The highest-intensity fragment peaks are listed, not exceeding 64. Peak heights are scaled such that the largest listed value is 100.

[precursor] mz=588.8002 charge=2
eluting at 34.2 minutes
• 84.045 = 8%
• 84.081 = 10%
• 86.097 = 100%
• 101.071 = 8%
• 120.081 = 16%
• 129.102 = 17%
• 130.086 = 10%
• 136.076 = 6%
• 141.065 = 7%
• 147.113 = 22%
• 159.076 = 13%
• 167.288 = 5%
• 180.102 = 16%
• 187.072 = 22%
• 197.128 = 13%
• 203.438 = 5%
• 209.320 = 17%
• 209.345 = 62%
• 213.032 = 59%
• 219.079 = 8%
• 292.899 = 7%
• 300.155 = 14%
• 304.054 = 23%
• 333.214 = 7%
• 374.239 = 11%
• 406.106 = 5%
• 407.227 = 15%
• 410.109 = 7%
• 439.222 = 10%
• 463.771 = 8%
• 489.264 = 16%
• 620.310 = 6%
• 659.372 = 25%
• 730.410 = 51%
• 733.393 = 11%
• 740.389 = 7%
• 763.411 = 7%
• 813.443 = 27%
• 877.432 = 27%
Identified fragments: 147.113 -> y1; 374.239 -> y3; 489.264 -> y4; 659.372 -> y6; 730.410 -> y7; 877.432 -> y8; 439.222 -> y8 2+; 187.072 -> b2; 300.155 -> b3; 129.102 -> y1-H2O; 130.086 -> y1-NH3; 813.443 -> y8-CH4SO; 407.227 -> y8-CH4SO 2+; 159.076 -> a2; 219.079 -> M[+15.9949]A internal; 84.045 -> immonium E-H2O; 84.081 -> immonium K-NH3; 86.097 -> immonium L/I
Best match: GEIM[+15.9949]AAVDNIK
Confidence in the match: firm
Mods: oxidation on M4; Molecular formula: C49H85N13O18S; Theoretical neutral mass: 1175.5856 Da; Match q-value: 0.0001; Protein: Deoxyuridine 5'-triphosphate nucleotidohydrolase (TGME49_233140, A0A125YVZ0); Residues: 98-108; Observed mass: 1175.586 Da

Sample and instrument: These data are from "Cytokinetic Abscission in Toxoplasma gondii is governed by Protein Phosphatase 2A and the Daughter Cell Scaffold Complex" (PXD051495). The sample under study is from Toxoplasma gondii. The protease used was trypsin. Spectrometer: Q Exactive HF.